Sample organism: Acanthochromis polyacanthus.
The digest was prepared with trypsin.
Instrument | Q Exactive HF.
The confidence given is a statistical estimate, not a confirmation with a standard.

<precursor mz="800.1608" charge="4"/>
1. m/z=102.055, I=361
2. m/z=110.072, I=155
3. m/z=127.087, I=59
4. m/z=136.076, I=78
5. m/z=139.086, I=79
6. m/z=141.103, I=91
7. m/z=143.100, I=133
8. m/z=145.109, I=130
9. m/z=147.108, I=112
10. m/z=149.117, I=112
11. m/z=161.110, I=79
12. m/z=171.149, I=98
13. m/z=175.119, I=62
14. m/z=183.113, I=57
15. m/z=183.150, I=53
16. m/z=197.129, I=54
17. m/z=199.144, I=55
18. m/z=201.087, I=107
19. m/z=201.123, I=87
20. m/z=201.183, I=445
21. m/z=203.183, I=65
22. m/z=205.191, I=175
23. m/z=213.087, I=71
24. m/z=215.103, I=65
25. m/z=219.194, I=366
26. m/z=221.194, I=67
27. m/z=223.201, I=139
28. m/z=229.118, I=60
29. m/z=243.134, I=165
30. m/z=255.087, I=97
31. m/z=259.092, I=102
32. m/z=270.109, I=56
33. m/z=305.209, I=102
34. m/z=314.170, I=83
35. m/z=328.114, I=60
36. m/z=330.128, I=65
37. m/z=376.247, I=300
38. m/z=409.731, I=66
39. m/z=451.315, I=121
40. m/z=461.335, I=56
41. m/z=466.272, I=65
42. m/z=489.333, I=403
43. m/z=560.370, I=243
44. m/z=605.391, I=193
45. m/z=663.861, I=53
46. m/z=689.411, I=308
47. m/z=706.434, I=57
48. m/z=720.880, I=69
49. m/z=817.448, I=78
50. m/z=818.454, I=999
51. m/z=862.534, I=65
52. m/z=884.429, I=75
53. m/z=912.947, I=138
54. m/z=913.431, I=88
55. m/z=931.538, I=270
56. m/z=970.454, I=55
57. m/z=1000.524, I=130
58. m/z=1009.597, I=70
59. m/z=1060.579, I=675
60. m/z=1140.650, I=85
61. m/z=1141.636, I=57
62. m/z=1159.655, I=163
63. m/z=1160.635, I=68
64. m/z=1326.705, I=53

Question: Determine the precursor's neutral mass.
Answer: The neutral mass is 3196.614 Da, from (m/z − 1.00728) × 4.

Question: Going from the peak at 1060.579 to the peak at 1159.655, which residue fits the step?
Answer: The observed gap, 99.076, agrees with the residue mass of valine (V), 99.068.

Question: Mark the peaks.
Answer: 102.06 [Imm-E], 171.15 [internal-VV-CO], 199.14 [internal-VV], 201.09 [internal-AE], 201.12 [internal-EV-CO], 213.09 [internal-PD], 215.10 [internal-VD], 229.12 [internal-EV], 243.13 [internal-EI], 259.09 [internal-EE], 270.11 [internal-DGP], 305.21 [cleaved tag], 314.17 [internal-IAE], 328.11 [internal-PDD], 330.13 [internal-AEE], 376.25 [b1], 451.32 [y1], 461.34 [a2], 489.33 [b2], 560.37 [b3], 605.39 [y3], 663.86 [y9++], 689.41 [b4], 720.88 [y10++], 818.45 [b5], 862.53 [y5], 884.43 [y13++], 912.95 [y14++], 931.54 [b6], 970.45 [y15++], 1009.60 [y6], 1060.58 [b7], 1140.65 [y7], 1141.64 [b8-H2O], 1159.66 [b8], 1326.71 [y9]

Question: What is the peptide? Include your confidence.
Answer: {"(+304.21)-AIAEEIEVVDGPDDNGEMFTRPGK(+304.21)": "99%"}

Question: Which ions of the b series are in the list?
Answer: b1, b2, b3, b4, b5, b6, b7 and b8.

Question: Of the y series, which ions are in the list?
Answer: y1, y3, y5, y6, y7, y9, y10, y13, y14 and y15.